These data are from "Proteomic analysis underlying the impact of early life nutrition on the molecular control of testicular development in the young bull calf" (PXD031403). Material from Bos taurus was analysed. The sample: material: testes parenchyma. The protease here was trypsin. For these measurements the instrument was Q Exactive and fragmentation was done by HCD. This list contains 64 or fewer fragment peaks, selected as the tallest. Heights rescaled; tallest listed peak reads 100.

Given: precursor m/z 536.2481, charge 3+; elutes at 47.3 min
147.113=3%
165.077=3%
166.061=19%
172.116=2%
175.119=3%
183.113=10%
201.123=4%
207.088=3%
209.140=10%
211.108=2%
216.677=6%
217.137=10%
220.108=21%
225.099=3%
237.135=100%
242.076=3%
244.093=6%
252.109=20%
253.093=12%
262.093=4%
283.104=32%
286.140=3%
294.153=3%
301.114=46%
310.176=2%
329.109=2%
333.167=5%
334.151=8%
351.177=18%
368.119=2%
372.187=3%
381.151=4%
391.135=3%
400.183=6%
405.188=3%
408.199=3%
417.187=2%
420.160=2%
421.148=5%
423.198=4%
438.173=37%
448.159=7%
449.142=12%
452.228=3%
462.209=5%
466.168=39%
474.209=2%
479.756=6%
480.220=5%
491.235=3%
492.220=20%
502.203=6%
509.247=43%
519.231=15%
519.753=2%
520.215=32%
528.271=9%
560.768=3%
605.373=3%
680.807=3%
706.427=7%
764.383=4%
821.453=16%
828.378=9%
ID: EVEEDEYK[+57.0215]AFYK
Est. probability: 25%
Other possibilities: something else 75%
Assigned peaks: 201.123: a(2), 147.113: y(1), 680.807: y(10)-H2O^2, 560.768: y(8)^2, 211.108: b(2)-H2O, 310.176: y(2)